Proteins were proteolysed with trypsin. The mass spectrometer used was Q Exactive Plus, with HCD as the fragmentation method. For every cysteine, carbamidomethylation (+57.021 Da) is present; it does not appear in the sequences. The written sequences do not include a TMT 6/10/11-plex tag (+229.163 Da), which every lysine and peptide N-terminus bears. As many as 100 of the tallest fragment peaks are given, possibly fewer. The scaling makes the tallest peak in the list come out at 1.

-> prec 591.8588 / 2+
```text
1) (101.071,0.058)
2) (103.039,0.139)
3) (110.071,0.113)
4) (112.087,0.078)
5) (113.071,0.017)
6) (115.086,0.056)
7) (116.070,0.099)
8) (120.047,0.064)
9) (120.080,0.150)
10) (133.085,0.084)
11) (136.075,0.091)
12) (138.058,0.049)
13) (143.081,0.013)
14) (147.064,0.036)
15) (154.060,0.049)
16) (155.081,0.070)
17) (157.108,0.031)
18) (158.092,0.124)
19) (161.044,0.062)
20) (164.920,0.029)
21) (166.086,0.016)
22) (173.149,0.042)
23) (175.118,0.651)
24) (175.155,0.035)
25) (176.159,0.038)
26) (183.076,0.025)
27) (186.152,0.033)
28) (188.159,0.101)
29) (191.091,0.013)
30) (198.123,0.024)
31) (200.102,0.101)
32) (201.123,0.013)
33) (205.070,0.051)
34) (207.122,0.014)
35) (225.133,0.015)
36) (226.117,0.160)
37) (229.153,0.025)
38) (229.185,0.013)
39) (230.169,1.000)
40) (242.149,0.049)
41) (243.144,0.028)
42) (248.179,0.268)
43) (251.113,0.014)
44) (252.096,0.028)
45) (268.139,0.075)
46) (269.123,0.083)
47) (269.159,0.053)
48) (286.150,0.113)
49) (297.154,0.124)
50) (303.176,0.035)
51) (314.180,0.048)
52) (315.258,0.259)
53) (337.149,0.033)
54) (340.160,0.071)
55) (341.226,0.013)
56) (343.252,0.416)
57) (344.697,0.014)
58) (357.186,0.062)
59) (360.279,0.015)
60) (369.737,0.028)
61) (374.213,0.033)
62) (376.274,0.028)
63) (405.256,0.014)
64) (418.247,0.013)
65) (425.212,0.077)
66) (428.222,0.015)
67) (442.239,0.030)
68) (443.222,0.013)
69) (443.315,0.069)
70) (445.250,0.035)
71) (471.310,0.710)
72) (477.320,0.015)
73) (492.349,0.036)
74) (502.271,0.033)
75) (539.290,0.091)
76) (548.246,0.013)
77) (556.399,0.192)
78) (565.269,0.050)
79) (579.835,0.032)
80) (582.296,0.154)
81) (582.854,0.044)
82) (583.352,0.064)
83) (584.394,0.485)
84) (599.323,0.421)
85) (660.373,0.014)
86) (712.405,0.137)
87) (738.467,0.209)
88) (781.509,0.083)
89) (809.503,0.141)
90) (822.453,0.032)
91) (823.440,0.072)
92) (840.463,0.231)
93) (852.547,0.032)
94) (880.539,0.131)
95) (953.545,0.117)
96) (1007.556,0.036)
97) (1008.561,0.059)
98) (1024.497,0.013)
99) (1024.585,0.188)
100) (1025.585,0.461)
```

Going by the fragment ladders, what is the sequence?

The precursor at m/z 591.8588 with charge 2+ has a neutral mass of 1181.703 Da.

The y-ion series, read from the C-terminus, with a start of 19.018 (water plus a proton):
y1 175.118: +156.100 = R
y2 303.176: +128.058 = Q
y3 374.213: +71.037 = A
y4 445.250: +71.037 = A
y5 502.271: +57.021 = G
y6 599.323: +97.052 = P
y7 712.405: +113.082 = L/I
y8 840.463: +128.058 = Q
The whole peptide (MH+) lies 342.25 above the last y ion, matching L/I with the terminal +229.16

b series, N-terminal residue first, counted from a proton (1.007):
b1 343.252: +342.245 = L/I with the terminal +229.16
b2 471.310: +128.058 = Q
b3 584.394: +113.084 = L/I
b5 738.467: +154.073 = a gap that could be G + P
b6 809.503: +71.036 = A
b7 880.539: +71.036 = A
Final b -> MH+ less water: 284.16 = a gap that could be Q + R

The peptide matched here is LQLPGAAQR; its mass is calculated as 1181.708 Da. Note that the steps do not separate L from I.

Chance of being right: 99%
Ions assigned:
mz,ion
175.118,y1
303.176,y2
374.213,y3
445.250,y4
502.271,y5
599.323,y6
712.405,y7
840.463,y8
343.252,b1
471.310,b2
584.394,b3
738.467,b5
809.503,b6
880.539,b7
157.108,y1-H2O
158.092,y1-NH3
286.150,y2-NH3
357.186,y3-NH3
428.222,y4-NH3
582.296,y6-NH3
823.440,y8-NH3
315.258,a1
443.315,a2
556.399,a3
781.509,a6
852.547,a7
582.854,parent-H2O++
115.086,internal-AA-CO
143.081,internal-AA
155.081,internal-PG
200.102,internal-AQ
226.117,internal-PGA
242.149,internal-QL
297.154,internal-PGAA
425.212,internal-PGAAQ
101.071,immonium Q
112.087,immonium R-NH3
230.169,intact tag
583.352,parent-H2O++ M+1